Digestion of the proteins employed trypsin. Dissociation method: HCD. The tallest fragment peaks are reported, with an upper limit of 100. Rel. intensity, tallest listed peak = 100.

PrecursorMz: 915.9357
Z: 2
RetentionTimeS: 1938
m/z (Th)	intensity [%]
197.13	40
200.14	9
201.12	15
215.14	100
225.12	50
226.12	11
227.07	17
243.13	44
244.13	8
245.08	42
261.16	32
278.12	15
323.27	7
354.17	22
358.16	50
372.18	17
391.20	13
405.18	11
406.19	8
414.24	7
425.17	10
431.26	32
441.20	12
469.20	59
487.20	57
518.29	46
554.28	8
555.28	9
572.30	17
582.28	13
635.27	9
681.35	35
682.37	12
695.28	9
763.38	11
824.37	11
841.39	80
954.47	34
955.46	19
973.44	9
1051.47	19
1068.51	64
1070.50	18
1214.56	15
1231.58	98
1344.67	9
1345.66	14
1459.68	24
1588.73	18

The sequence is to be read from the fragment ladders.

Since the precursor at m/z 915.9357 has charge 2+, its neutral mass is 1829.857 Da.

Stepping through the y ions from the C-terminus, beginning from water plus a proton (19.018):
y2 261.16: +242.14 = perhaps E + L/I, or K + N (order unknown)
y4 431.26: +170.10 = perhaps A + V, or G + L/I (order unknown)
y5 518.29: +87.03 = S
y6 681.35: +163.06 = Y
y7 841.39: +160.04 = C(+57.02)
y8 954.47: +113.08 = L/I
y9 1068.51: +114.04 = N
y10 1231.58: +163.07 = Y
y11 1344.67: +113.09 = L/I
y13 1588.73: +244.06 = perhaps D + E (order unknown)
From the last y ion up to MH+: 242.13 = perhaps E + L/I, or K + N (order unknown)

Take a proton (1.007) as the start and read the b series from the N-terminus:
b2 243.13: +242.12 = perhaps E + L/I, or K + N (order unknown)
b3 372.18: +129.05 = E
b4 487.20: +115.02 = D

Partial sequence: [242.12 Da]EDLYNLC(cam)YS[170.10 Da][242.14 Da]. L = Leu or Ile.

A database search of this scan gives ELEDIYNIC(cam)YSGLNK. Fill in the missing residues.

242.12 = EL (calculated 242.127)
170.10 = GL (calculated 170.106)
242.14 = NK (calculated 242.138)
The peptide's calculated mass is 1829.851 Da.

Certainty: high
Annotated peaks: 215.14 (a2), 225.12 (b2-H2O), 227.07 (int(ED-H2O)), 243.13 (b2), 244.13 (y2-NH3), 245.08 (int(ED)), 261.16 (y2), 278.12 (int(YN)), 354.17 (b3-H2O), 358.16 (int(LED)), 372.18 (b3), 391.20 (int(IYN)), 431.26 (y4), 469.20 (b4-H2O), 487.20 (b4), 518.29 (y5), 582.28 (b5-H2O), 681.35 (y6), 841.39 (y7), 954.47 (y8), 973.44 (b8-NH3), 1068.51 (y9), 1214.56 (y10-NH3), 1231.58 (y10), 1344.67 (y11), 1459.68 (y12), 1588.73 (y13)